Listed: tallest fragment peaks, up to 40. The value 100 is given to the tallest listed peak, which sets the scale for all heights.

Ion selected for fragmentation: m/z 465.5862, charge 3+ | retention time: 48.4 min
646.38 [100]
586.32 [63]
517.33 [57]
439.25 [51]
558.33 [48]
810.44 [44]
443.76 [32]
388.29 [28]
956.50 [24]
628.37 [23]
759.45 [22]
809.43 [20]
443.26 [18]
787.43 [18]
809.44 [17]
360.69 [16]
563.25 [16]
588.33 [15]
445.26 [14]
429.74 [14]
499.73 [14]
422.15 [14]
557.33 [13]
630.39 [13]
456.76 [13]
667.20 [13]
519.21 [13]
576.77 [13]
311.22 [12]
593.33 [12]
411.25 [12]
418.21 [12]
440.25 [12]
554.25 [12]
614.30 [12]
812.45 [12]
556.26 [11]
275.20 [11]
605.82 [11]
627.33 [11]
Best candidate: PLVEFYEEIKK
Match confidence: 99%
Not ruled out: nothing close
PTMs: none
Chemical formula: C67H103N13O19
Mass error: -9.0 ppm
Intensity explained: 48%
Bonds covered: 5 of 10
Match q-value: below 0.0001
Protein: Beta-adrenergic receptor kinase 1 (GRK2, P25098)
Location: 81-91
Measured neutral mass: 1393.737 Da
What each peak is:
646.38 [100] [y5+]
586.32 [63] [b5+]
517.33 [57] [y4+]
439.25 [51] [b4+]
558.33 [48] [a5+]
810.44 [44] [none]
443.76 [32] [none]
388.29 [28] [y3+]
956.50 [24] [y7+]
628.37 [23] [y5-H2O+]
759.45 [22] [none]
809.43 [20] [none]
443.26 [18] [none]
787.43 [18] [none]
809.44 [17] [y6+]
360.69 [16] [none]
563.25 [16] [none]
588.33 [15] [none]
445.26 [14] [none]
429.74 [14] [none]
499.73 [14] [none]
422.15 [14] [internal-YEE]
557.33 [13] [none]
630.39 [13] [none]
456.76 [13] [none]
667.20 [13] [none]
519.21 [13] [none]
576.77 [13] [none]
311.22 [12] [none]
593.33 [12] [none]
411.25 [12] [none]
418.21 [12] [none]
440.25 [12] [none]
554.25 [12] [none]
614.30 [12] [none]
812.45 [12] [none]
556.26 [11] [none]
275.20 [11] [none]
605.82 [11] [none]
627.33 [11] [none]

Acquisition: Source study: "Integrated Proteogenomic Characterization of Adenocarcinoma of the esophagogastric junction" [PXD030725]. The sample derives from Homo sapiens. enzyme=trypsin. The data come from autoflex.